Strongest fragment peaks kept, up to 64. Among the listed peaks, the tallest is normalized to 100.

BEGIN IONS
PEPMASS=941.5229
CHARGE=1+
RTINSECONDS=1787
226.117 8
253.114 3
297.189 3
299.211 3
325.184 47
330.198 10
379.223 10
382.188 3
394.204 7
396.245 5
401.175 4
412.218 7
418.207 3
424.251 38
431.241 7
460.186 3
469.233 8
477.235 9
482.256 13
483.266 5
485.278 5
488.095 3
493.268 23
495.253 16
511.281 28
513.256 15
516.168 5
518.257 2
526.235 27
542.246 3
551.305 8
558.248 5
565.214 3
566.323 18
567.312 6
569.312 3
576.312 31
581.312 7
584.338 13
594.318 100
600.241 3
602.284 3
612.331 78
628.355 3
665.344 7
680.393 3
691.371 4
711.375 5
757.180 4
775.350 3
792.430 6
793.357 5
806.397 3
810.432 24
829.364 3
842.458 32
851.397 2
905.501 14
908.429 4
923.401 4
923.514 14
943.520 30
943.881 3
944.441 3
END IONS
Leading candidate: VPQVSTPTL (very high, 99%)
PTMs: none
Formula: C42H72N10O14
Theoretical neutral mass: 940.5229 Da
Share of listed intensity explained: 59%
Cleavages seen: 6 of 8
Precursor neutral mass: 940.516 Da
What each peak is:
226.117	int(PQ)
297.189	a3
325.184	b3
330.198	y3
412.218	int(PQVS)
424.251	b4
431.241	y4
493.268	b5-H2O
511.281	b5
513.256	int(PQVST)
584.338	a6
594.318	b6-H2O
612.331	b6
691.371	b7-H2O
792.430	b8-H2O
810.432	b8
842.458	y8
923.514	p-H2O

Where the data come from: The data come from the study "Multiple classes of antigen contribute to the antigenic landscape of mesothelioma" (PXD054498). organism=Homo sapiens. Recorded for this sample: material: pleural effusion cells; clinical group: epithelioid malignant pleural mesothelioma; extract: HLA class I peptides (W6/32 immunoprecipitation). The workflow contained no protease digestion step. Mass spectrometer used: Bruker Daltonics timsTOF series.